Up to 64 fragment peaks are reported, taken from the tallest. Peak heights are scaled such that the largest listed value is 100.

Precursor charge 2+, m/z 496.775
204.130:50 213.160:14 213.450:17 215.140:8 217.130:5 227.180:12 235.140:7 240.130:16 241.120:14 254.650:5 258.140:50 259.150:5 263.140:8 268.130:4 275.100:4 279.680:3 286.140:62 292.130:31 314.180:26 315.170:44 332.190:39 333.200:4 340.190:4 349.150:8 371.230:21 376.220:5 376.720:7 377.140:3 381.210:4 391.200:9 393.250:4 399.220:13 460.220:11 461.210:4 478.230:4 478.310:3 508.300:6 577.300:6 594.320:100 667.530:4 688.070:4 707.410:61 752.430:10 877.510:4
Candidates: no reliable match
Observed mass: 991.535 Da

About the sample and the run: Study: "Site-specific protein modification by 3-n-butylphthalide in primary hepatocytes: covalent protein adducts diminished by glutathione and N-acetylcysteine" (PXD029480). Derived from Rattus norvegicus. Proteins were subjected to digestion with trypsin. Instrument | Q Exactive HF-X.